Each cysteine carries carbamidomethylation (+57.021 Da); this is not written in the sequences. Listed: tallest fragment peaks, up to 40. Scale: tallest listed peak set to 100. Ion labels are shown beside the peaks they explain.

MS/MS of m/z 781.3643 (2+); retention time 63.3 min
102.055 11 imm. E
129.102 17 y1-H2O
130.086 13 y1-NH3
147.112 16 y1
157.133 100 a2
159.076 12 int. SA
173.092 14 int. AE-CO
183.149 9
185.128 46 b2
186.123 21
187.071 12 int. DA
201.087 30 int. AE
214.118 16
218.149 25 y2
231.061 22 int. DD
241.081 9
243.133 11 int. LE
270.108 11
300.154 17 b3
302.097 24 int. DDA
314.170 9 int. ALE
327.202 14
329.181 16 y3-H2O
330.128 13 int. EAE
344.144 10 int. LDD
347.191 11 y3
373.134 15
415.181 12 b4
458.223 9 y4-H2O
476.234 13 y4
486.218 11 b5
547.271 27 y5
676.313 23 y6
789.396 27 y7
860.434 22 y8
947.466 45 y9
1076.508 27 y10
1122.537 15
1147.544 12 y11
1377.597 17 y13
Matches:
* ALDDAESALEAEEAK, 99%
PTMs: none
Elemental formula: C64H104N16O29
Monoisotopic mass: 1560.7155 Da
Mass error: -0.9 ppm
Intensity explained: 86%
Bond coverage: 13 of 14
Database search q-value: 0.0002
Source protein: BMA-MYO-3 (Bma-myo-3, A0A1P6BIP7)
Residues: 1557-1571
Species: Brugia malayi
Stretches of unproven order: A1-L2

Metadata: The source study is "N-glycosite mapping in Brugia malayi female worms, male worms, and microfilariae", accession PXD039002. Derived from Brugia malayi. Experimental condition: material: microfilariae; time: microfilariae; treatment: PNGase F deglycosylation in 18O water; extract: total tryptic peptides (no enrichment). Digest: trypsin. Data were collected with HCD fragmentation on Q Exactive.